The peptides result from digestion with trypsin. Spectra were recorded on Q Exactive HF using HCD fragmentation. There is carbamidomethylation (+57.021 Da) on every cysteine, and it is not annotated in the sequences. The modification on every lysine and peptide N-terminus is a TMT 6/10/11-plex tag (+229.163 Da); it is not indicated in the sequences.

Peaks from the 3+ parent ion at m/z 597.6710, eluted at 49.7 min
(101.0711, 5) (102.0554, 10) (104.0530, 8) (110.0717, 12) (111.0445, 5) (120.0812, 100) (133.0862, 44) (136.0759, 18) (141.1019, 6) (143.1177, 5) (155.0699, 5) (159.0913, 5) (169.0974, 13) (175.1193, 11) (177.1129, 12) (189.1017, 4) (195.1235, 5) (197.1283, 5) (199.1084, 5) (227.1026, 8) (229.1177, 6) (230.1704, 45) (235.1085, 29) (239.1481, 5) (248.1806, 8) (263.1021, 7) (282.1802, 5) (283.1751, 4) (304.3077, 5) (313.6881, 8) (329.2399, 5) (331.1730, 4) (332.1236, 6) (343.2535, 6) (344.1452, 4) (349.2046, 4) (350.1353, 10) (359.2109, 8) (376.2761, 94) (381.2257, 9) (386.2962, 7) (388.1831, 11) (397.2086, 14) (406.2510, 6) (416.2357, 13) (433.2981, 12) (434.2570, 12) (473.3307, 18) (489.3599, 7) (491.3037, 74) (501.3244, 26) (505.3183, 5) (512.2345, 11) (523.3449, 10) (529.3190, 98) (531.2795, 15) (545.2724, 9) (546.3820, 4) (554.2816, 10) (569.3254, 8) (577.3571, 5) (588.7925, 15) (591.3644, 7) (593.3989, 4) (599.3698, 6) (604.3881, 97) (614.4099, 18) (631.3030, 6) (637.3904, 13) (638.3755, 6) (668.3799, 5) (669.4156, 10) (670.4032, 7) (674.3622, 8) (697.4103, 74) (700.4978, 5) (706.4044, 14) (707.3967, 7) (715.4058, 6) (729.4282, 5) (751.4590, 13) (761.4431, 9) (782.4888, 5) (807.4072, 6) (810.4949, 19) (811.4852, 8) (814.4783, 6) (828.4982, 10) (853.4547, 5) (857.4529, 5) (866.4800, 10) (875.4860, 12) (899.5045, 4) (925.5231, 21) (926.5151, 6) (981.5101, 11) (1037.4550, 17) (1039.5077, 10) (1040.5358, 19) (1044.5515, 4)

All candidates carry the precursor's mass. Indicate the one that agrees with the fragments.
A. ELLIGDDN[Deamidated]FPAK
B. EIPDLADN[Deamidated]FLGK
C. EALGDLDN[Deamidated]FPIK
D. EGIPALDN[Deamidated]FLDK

D
Counting the matched b and y ions gives 2 for A, 4 for B, 3 for C and 12 for D.

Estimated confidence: 99%
Annotated peaks:
ion	m/z
immonium E	102.0554
immonium F	120.0812
internal PA-CO	141.1019
internal PA	169.0974
internal LD	229.1177
cleaved tag	230.1704
internal N[Deamidated]F-CO	235.1085
internal N[Deamidated]F	263.1021
internal IPA	282.1802
internal LDN[Deamidated]	344.1452
b1	359.2109
y1	376.2761
internal PALD	397.2086
b2	416.2357
y2	491.3037
a3	501.3244
internal PALDN[Deamidated]	512.2345
b3	529.3190
y3	604.3881
a5	669.4156
b5	697.4103
y4	751.4590
b6	810.4949
y5	866.4800
b7	925.5231
y6	981.5101